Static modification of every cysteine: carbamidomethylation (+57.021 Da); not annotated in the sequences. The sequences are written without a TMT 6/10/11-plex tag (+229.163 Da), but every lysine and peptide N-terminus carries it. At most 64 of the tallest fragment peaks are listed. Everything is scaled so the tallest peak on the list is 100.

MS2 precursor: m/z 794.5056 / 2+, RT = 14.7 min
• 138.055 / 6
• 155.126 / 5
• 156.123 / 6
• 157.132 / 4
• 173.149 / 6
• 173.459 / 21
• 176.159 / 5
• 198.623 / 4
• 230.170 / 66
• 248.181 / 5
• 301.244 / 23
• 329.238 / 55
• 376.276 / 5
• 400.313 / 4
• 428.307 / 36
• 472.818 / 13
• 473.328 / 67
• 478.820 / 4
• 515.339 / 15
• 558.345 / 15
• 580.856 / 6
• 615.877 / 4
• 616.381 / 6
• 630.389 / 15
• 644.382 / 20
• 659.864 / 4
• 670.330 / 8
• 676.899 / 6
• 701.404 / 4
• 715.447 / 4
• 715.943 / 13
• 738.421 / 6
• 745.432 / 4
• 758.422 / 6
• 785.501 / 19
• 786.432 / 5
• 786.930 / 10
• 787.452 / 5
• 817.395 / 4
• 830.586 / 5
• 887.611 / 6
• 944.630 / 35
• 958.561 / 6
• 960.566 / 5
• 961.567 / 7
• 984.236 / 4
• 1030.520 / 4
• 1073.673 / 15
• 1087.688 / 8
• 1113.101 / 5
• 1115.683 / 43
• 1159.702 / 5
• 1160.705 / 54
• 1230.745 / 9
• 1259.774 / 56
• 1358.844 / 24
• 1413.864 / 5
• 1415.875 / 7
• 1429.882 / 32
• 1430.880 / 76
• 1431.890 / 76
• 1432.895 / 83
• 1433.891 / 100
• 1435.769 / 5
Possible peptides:
1. VVSEGGKPK | confident
Mods: only the fixed ones
Chemical formula: C63[13C]12H129N14[15N]3O19
Calculated monoisotopic mass: 1586.9964 Da
Precursor error: +0.1 ppm
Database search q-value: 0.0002
Ions assigned: 376.276 (y1), 473.328 (y2), 830.586 (y3), 887.611 (y4), 944.630 (y5), 472.818 (y5^2+), 1073.673 (y6), 1160.705 (y7), 580.856 (y7^2+), 1259.774 (y8), 630.389 (y8^2+), 329.238 (b1), 428.307 (b2), 515.339 (b3), 644.382 (b4), 701.404 (b5), 758.422 (b6), 1115.683 (b7), 558.345 (b7^2+), 301.244 (a1), 400.313 (a2), 1087.688 (a7), 785.501 (precursor-H2O^2+), 230.170 (cleaved tag)

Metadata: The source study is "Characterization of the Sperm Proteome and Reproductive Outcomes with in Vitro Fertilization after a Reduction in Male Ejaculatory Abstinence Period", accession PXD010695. The sample comes from Homo sapiens. Recorded for this sample: material: sperm from semen; clinical group: normal. Protease used: trypsin. The measurements used Orbitrap Fusion as the mass spectrometer and HCD for fragmentation.